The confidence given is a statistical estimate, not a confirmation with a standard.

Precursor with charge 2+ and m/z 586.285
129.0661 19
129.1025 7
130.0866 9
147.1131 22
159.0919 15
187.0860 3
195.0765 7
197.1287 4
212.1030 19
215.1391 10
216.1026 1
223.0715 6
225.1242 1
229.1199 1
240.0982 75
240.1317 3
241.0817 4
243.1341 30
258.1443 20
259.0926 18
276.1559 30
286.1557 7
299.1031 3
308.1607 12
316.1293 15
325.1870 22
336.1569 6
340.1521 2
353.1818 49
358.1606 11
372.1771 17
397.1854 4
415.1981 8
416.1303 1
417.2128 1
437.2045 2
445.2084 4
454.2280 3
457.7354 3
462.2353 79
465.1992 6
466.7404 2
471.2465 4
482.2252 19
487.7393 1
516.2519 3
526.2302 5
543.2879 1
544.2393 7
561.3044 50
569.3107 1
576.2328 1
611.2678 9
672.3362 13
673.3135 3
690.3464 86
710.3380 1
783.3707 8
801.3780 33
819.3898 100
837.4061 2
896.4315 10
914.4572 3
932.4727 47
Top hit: (pyro)-QQLEEVWEK
Posterior probability: 99%
Could also be: nothing close
Mods: cyclisation to pyroglutamate on the N-terminus | Molecular formula: C53H78N12O18 | Theoretical neutral mass: 1170.5557 Da | Explained intensity: 91% | Backbone bonds with an ion: 7 of 8 | Measured neutral mass: 1170.555 Da | Residues whose order the peaks leave open: Q1-Q2
Fragment assignments: y_1-H2O 129.1025; y_1-NH3 130.0866; y_1 147.1131; imm. W 159.0919; a_2 212.1030; internal LE-CO 215.1391; b_2-NH3 223.0715; internal LE-H2O 225.1242; internal EV 229.1199; b_2 240.0982; internal EE-H2O 241.0817; internal LE 243.1341; y_2-H2O 258.1443; internal EE 259.0926; y_2 276.1559; internal VW 286.1557; internal WE 316.1293; a_3 325.1870; b_3-NH3 336.1569; internal EEV-H2O 340.1521; b_3 353.1818; internal EEV 358.1606; internal LEE 372.1771; internal EVW-H2O 397.1854; internal EVW 415.1981; y_3-NH3 445.2084; a_4 454.2280; y_7-H2O++ 457.7354; y_3 462.2353; b_4-NH3 465.1992; y_7++ 466.7404; internal LEEV 471.2465; b_4 482.2252; y_4-H2O 543.2879; internal EEVW 544.2393; y_4 561.3044; b_5 611.2678; y_5-H2O 672.3362; y_5-NH3 673.3135; y_5 690.3464; b_6 710.3380; y_6-H2O 801.3780; y_6 819.3898; y_7-H2O 914.4572; y_7 932.4727

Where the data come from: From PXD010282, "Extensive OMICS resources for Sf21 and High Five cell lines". Organisms in this study: Spodoptera frugiperda and Trichoplusia ni. Sample details: strain: High Five; material: cells; extract: tryptic peptides, high pH reversed-phase prefractionated; method: MaxQuant Andromeda peak list, HCD FTMS. Cleavage enzyme: trypsin. Multiply charged fragments may be listed at their singly charged m/z, since the data were charge-deconvoluted.